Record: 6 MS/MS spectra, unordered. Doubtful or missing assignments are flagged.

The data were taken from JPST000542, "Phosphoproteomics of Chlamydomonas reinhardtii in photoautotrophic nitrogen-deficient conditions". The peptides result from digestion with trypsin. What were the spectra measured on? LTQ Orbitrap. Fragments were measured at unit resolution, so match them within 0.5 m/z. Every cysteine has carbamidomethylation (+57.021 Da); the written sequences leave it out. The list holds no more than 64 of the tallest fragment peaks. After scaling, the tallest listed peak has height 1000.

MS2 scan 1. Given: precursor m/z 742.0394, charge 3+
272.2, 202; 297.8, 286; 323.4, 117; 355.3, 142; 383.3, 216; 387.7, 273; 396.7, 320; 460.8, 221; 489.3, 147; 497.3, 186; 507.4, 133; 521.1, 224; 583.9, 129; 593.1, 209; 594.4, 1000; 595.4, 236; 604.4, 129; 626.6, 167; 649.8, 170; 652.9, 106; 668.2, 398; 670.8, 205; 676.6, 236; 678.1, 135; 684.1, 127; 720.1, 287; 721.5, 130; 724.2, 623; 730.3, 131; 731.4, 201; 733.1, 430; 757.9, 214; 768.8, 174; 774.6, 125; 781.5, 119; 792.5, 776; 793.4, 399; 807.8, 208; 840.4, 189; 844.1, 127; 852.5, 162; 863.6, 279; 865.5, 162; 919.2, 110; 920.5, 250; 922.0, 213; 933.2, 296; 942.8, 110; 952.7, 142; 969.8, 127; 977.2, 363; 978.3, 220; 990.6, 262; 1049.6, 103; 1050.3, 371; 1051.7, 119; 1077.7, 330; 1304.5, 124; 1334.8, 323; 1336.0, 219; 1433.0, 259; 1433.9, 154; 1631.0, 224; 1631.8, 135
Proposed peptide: TPALPLSTAGS(ph)VEQPTPPQPR, 70%; T(ph)PALPLSTAGSVEQPTPPQPR, 20%; TPALPLS(ph)TAGSVEQPTPPQPR, 5%
These differ only in where the modification sits.
Ions assigned under the best match:
272.2, 202 <y2>; 297.8, 286 <?>; 323.4, 117 <?>; 355.3, 142 <a4>; 383.3, 216 <b4>; 387.7, 273 <?>; 396.7, 320 <y7²⁺>; 460.8, 221 <y8²⁺>; 489.3, 147 <?>; 497.3, 186 <y4>; 507.4, 133 <?>; 521.1, 224 <?>; 583.9, 129 <?>; 593.1, 209 <?>; 594.4, 1000 <y5>; 595.4, 236 <y5 isotope>; 604.4, 129 <?>; 626.6, 167 <?>; 649.8, 170 <?>; 652.9, 106 <b13²⁺>; 668.2, 398 <b14-H3PO4²⁺>; 670.8, 205 <?>; 676.6, 236 <?>; 678.1, 135 <y12-H2O²⁺>; 684.1, 127 <?>; 720.1, 287 <?>; 721.5, 130 <?>; 724.2, 623 <y14-H3PO4²⁺>; 730.3, 131 <?>; 731.4, 201 <?>; 733.1, 430 <?>; 757.9, 214 <?>; 768.8, 174 <?>; 774.6, 125 <y7-H2O>; 781.5, 119 <b8>; 792.5, 776 <y7>; 793.4, 399 <y7 isotope>; 807.8, 208 <?>; 840.4, 189 <?>; 844.1, 127 <?>; 852.5, 162 <b9>; 863.6, 279 <?>; 865.5, 162 <?>; 919.2, 110 <?>; 920.5, 250 <y8>; 922.0, 213 <?>; 933.2, 296 <?>; 942.8, 110 <?>; 952.7, 142 <?>; 969.8, 127 <?>; 977.2, 363 <b19²⁺>; 978.3, 220 <?>; 990.6, 262 <?>; 1049.6, 103 <y9>; 1050.3, 371 <?>; 1051.7, 119 <?>; 1077.7, 330 <b12-H3PO4>; 1304.5, 124 <b13>; 1334.8, 323 <b14-H3PO4>; 1336.0, 219 <b14-H3PO4 isotope>; 1433.0, 259 <?>; 1433.9, 154 <?>; 1631.0, 224 <b16>; 1631.8, 135 <?>

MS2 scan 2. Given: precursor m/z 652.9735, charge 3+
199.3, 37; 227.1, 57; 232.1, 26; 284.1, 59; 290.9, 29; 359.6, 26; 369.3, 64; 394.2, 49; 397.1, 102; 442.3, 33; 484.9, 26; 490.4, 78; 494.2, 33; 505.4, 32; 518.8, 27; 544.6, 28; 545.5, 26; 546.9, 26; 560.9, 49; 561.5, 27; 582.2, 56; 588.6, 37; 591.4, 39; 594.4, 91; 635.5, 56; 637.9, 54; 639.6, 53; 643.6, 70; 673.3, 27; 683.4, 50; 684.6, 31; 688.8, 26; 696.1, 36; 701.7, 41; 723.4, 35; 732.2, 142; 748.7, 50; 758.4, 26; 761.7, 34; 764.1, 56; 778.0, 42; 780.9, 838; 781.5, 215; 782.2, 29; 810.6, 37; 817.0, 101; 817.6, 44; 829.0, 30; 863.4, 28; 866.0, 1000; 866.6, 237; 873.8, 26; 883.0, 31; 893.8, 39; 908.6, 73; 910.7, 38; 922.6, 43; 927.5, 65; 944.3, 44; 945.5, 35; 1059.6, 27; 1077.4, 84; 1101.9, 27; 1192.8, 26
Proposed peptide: LLGLPSLES(ph)PKVT(ph)DDGR, 95%
Calculated monoisotopic mass: 1955.9006 Da; Backbone bonds with an ion: 6 of 16
Ions assigned:
199.3, 37 <?>; 227.1, 57 <b2>; 232.1, 26 <y2>; 284.1, 59 <b3>; 290.9, 29 <?>; 359.6, 26 <?>; 369.3, 64 <?>; 394.2, 49 <?>; 397.1, 102 <b4>; 442.3, 33 <?>; 484.9, 26 <?>; 490.4, 78 <?>; 494.2, 33 <b5>; 505.4, 32 <?>; 518.8, 27 <y9-H3PO4²⁺>; 544.6, 28 <?>; 545.5, 26 <?>; 546.9, 26 <?>; 560.9, 49 <?>; 561.5, 27 <?>; 582.2, 56 <?>; 588.6, 37 <?>; 591.4, 39 <?>; 594.4, 91 <?>; 635.5, 56 <?>; 637.9, 54 <?>; 639.6, 53 <?>; 643.6, 70 <?>; 673.3, 27 <?>; 683.4, 50 <y12-H3PO4²⁺>; 684.6, 31 <?>; 688.8, 26 <y11²⁺>; 696.1, 36 <?>; 701.7, 41 <?>; 723.4, 35 <?>; 732.2, 142 <y12²⁺>; 748.7, 50 <?>; 758.4, 26 <?>; 761.7, 34 <?>; 764.1, 56 <?>; 778.0, 42 <?>; 780.9, 838 <y13²⁺>; 781.5, 215 <?>; 782.2, 29 <?>; 810.6, 37 <?>; 817.0, 101 <y15-H3PO4²⁺>; 817.6, 44 <?>; 829.0, 30 <?>; 863.4, 28 <b15²⁺>; 866.0, 1000 <y15²⁺>; 866.6, 237 <?>; 873.8, 26 <?>; 883.0, 31 <?>; 893.8, 39 <?>; 908.6, 73 <?>; 910.7, 38 <?>; 922.6, 43 <?>; 927.5, 65 <?>; 944.3, 44 <?>; 945.5, 35 <?>; 1059.6, 27 <?>; 1077.4, 84 <?>; 1101.9, 27 <?>; 1192.8, 26 <?>

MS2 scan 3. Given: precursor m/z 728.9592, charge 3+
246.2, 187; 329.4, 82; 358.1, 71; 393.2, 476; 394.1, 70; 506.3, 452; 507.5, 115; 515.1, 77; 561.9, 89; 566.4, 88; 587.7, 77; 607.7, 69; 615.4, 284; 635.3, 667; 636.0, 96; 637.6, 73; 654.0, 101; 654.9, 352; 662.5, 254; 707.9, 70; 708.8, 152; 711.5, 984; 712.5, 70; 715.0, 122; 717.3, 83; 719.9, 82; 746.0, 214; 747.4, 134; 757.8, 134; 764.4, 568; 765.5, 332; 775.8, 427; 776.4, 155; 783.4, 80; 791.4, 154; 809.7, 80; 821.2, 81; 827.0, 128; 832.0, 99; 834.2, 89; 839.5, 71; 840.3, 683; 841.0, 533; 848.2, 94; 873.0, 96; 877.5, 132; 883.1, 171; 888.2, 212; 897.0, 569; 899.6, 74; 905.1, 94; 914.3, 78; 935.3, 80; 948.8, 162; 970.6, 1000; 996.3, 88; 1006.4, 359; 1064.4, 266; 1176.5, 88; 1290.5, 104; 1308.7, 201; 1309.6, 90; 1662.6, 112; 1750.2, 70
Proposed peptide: DASHS(ph)EDLEDELEELM(ox)AR, 60%; DAS(ph)HSEDLEDELEELM(ox)AR, 40%
These differ only in where the modification sits.
Ions assigned under the best match:
246.2, 187 <y2>; 329.4, 82 <?>; 358.1, 71 <?>; 393.2, 476 <y3>; 394.1, 70 <y3 isotope>; 506.3, 452 <y4>; 507.5, 115 <?>; 515.1, 77 <?>; 561.9, 89 <?>; 566.4, 88 <?>; 587.7, 77 <?>; 607.7, 69 <?>; 615.4, 284 <?>; 635.3, 667 <y5>; 636.0, 96 <?>; 637.6, 73 <?>; 654.0, 101 <?>; 654.9, 352 <b11²⁺>; 662.5, 254 <b12-H3PO4²⁺>; 707.9, 70 <?>; 708.8, 152 <?>; 711.5, 984 <b12²⁺>; 712.5, 70 <?>; 715.0, 122 <?>; 717.3, 83 <?>; 719.9, 82 <?>; 746.0, 214 <?>; 747.4, 134 <y6-NH3>; 757.8, 134 <?>; 764.4, 568 <y6>; 765.5, 332 <y6 isotope>; 775.8, 427 <b13²⁺>; 776.4, 155 <?>; 783.4, 80 <?>; 791.4, 154 <b14-H3PO4²⁺>; 809.7, 80 <?>; 821.2, 81 <?>; 827.0, 128 <?>; 832.0, 99 <?>; 834.2, 89 <?>; 839.5, 71 <?>; 840.3, 683 <b14²⁺>; 841.0, 533 <?>; 848.2, 94 <b15-H3PO4²⁺>; 873.0, 96 <?>; 877.5, 132 <y7>; 883.1, 171 <?>; 888.2, 212 <y14²⁺ or b15-H2O²⁺>; 897.0, 569 <b15²⁺>; 899.6, 74 <?>; 905.1, 94 <?>; 914.3, 78 <?>; 935.3, 80 <b8>; 948.8, 162 <?>; 970.6, 1000 <b16²⁺>; 996.3, 88 <?>; 1006.4, 359 <y8>; 1064.4, 266 <b9>; 1176.5, 88 <?>; 1290.5, 104 <b11-H2O>; 1308.7, 201 <?>; 1309.6, 90 <?>; 1662.6, 112 <?>; 1750.2, 70 <?>

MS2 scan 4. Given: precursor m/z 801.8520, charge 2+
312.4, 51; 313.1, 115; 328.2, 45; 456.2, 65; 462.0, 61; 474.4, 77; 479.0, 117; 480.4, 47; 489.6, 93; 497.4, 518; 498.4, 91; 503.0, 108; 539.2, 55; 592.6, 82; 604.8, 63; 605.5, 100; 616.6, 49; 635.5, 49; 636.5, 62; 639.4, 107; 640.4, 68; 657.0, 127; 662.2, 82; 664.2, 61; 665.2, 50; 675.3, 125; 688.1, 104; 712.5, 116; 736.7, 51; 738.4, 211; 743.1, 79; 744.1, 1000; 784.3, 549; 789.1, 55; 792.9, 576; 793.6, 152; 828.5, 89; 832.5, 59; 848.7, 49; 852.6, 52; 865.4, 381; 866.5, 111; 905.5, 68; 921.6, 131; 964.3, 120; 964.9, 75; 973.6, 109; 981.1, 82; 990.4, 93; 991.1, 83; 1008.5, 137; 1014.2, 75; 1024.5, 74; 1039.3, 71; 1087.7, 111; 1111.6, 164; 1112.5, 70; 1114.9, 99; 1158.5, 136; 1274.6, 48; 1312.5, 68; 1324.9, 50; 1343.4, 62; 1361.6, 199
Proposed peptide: LQSYM(ox)VGGSS(ph)PPAGR, 90%; LQSYM(ox)VGGS(ph)SPPAGR, 10%
These differ only in where the modification sits.
Calculated monoisotopic mass: 1601.6909 Da; Backbone bonds with an ion: 7 of 14
Ions assigned under the best match:
312.4, 51 <?>; 313.1, 115 <?>; 328.2, 45 <?>; 456.2, 65 <?>; 462.0, 61 <?>; 474.4, 77 <?>; 479.0, 117 <?>; 480.4, 47 <y5-NH3>; 489.6, 93 <?>; 497.4, 518 <y5>; 498.4, 91 <y5 isotope>; 503.0, 108 <?>; 539.2, 55 <?>; 592.6, 82 <?>; 604.8, 63 <?>; 605.5, 100 <?>; 616.6, 49 <?>; 635.5, 49 <?>; 636.5, 62 <?>; 639.4, 107 <b5>; 640.4, 68 <?>; 657.0, 127 <?>; 662.2, 82 <?>; 664.2, 61 <?>; 665.2, 50 <?>; 675.3, 125 <?>; 688.1, 104 <?>; 712.5, 116 <?>; 736.7, 51 <?>; 738.4, 211 <b6>; 743.1, 79 <?>; 744.1, 1000 <?>; 784.3, 549 <?>; 789.1, 55 <?>; 792.9, 576 <precursor-H2O²⁺>; 793.6, 152 <?>; 828.5, 89 <?>; 832.5, 59 <?>; 848.7, 49 <?>; 852.6, 52 <b8>; 865.4, 381 <y9>; 866.5, 111 <?>; 905.5, 68 <?>; 921.6, 131 <b9-H2O>; 964.3, 120 <?>; 964.9, 75 <?>; 973.6, 109 <?>; 981.1, 82 <?>; 990.4, 93 <?>; 991.1, 83 <?>; 1008.5, 137 <b10-H3PO4>; 1014.2, 75 <?>; 1024.5, 74 <?>; 1039.3, 71 <?>; 1087.7, 111 <?>; 1111.6, 164 <y11>; 1112.5, 70 <y11 isotope>; 1114.9, 99 <?>; 1158.5, 136 <?>; 1274.6, 48 <y12>; 1312.5, 68 <?>; 1324.9, 50 <?>; 1343.4, 62 <?>; 1361.6, 199 <y13>

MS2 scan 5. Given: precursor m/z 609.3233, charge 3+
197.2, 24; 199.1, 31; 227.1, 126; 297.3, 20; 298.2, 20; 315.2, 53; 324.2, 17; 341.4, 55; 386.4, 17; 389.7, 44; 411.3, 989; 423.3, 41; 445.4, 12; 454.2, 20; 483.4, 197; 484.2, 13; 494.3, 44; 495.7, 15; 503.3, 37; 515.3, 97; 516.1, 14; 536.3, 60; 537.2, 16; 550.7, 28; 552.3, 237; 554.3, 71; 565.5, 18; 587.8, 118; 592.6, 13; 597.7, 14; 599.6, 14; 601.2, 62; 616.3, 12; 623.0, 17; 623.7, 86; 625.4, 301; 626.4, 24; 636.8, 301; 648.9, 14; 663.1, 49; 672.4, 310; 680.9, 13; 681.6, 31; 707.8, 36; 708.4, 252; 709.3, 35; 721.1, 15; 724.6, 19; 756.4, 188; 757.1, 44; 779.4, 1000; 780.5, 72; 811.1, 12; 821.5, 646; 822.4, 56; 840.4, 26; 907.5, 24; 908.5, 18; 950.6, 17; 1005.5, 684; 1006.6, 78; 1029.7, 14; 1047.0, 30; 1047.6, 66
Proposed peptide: RVS(ph)TALAPEPVAAPAPAK, 70%; RVST(ph)ALAPEPVAAPAPAK, 25%
These differ only in where the modification sits.
Ions assigned under the best match:
197.2, 24 <?>; 199.1, 31 <?>; 227.1, 126 <?>; 297.3, 20 <y3-H2O>; 298.2, 20 <?>; 315.2, 53 <y3>; 324.2, 17 <?>; 341.4, 55 <b7-H3PO4²⁺>; 386.4, 17 <?>; 389.7, 44 <b8-H3PO4²⁺>; 411.3, 989 <y9²⁺>; 423.3, 41 <b3>; 445.4, 12 <?>; 454.2, 20 <b9-H3PO4²⁺>; 483.4, 197 <y5>; 484.2, 13 <y5 isotope>; 494.3, 44 <b9-H2O²⁺>; 495.7, 15 <?>; 503.3, 37 <?>; 515.3, 97 <y11-H2O²⁺>; 516.1, 14 <?>; 536.3, 60 <y6-H2O>; 537.2, 16 <y6-H2O isotope>; 550.7, 28 <?>; 552.3, 237 <?>; 554.3, 71 <y6>; 565.5, 18 <?>; 587.8, 118 <b12-H3PO4²⁺>; 592.6, 13 <?>; 597.7, 14 <?>; 599.6, 14 <?>; 601.2, 62 <?>; 616.3, 12 <?>; 623.0, 17 <?>; 623.7, 86 <b13-H3PO4²⁺>; 625.4, 301 <y7>; 626.4, 24 <y7 isotope>; 636.8, 301 <b12²⁺>; 648.9, 14 <?>; 663.1, 49 <?>; 672.4, 310 <b13²⁺>; 680.9, 13 <?>; 681.6, 31 <?>; 707.8, 36 <?>; 708.4, 252 <b6>; 709.3, 35 <b6 isotope>; 721.1, 15 <?>; 724.6, 19 <?>; 756.4, 188 <b15²⁺>; 757.1, 44 <?>; 779.4, 1000 <b7>; 780.5, 72 <b7 isotope>; 811.1, 12 <?>; 821.5, 646 <y9>; 822.4, 56 <y9 isotope>; 840.4, 26 <b17²⁺>; 907.5, 24 <b9-H3PO4>; 908.5, 18 <b9-H3PO4 isotope>; 950.6, 17 <?>; 1005.5, 684 <b9>; 1006.6, 78 <b9 isotope>; 1029.7, 14 <?>; 1047.0, 30 <?>; 1047.6, 66 <y11>

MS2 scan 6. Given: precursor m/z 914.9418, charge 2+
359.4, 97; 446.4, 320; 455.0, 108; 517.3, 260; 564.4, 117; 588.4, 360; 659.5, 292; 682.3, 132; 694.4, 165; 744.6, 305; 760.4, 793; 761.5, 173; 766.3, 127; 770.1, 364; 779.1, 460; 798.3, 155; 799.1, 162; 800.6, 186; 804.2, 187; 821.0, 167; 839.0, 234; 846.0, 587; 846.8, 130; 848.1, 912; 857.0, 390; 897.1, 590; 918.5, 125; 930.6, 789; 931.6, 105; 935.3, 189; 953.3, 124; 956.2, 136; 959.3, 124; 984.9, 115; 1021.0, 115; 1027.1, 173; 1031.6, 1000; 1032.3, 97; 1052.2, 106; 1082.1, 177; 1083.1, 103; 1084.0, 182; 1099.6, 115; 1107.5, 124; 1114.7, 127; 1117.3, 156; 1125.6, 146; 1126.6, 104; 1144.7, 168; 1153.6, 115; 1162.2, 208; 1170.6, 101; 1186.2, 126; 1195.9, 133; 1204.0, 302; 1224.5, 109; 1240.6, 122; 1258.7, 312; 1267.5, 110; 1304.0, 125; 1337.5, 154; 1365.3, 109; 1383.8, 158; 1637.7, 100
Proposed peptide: S(ph)SSTQNLTGLTAAASLAR, 40%; SSS(ph)TQNLTGLTAAASLAR, 30%; SS(ph)STQNLTGLTAAASLAR, 15%; SSST(ph)QNLTGLTAAASLAR, 10%
These differ only in where the modification sits.
Ions assigned under the best match:
359.4, 97 <?>; 446.4, 320 <y4>; 455.0, 108 <?>; 517.3, 260 <y5>; 564.4, 117 <?>; 588.4, 360 <y6>; 659.5, 292 <y7>; 682.3, 132 <?>; 694.4, 165 <?>; 744.6, 305 <y15²⁺>; 760.4, 793 <y8>; 761.5, 173 <y8 isotope>; 766.3, 127 <?>; 770.1, 364 <?>; 779.1, 460 <y16-H2O²⁺ or b17-H3PO4²⁺>; 798.3, 155 <b7>; 799.1, 162 <?>; 800.6, 186 <?>; 804.2, 187 <?>; 821.0, 167 <?>; 839.0, 234 <?>; 846.0, 587 <?>; 846.8, 130 <?>; 848.1, 912 <?>; 857.0, 390 <?>; 897.1, 590 <?>; 918.5, 125 <?>; 930.6, 789 <y10>; 931.6, 105 <y10 isotope>; 935.3, 189 <?>; 953.3, 124 <?>; 956.2, 136 <?>; 959.3, 124 <?>; 984.9, 115 <?>; 1021.0, 115 <?>; 1027.1, 173 <?>; 1031.6, 1000 <y11>; 1032.3, 97 <?>; 1052.2, 106 <?>; 1082.1, 177 <?>; 1083.1, 103 <?>; 1084.0, 182 <?>; 1099.6, 115 <?>; 1107.5, 124 <?>; 1114.7, 127 <?>; 1117.3, 156 <?>; 1125.6, 146 <?>; 1126.6, 104 <?>; 1144.7, 168 <y12>; 1153.6, 115 <b11-NH3>; 1162.2, 208 <?>; 1170.6, 101 <b11>; 1186.2, 126 <?>; 1195.9, 133 <?>; 1204.0, 302 <?>; 1224.5, 109 <b12-NH3>; 1240.6, 122 <?>; 1258.7, 312 <y13>; 1267.5, 110 <?>; 1304.0, 125 <?>; 1337.5, 154 <?>; 1365.3, 109 <?>; 1383.8, 158 <b14>; 1637.7, 100 <b17-NH3>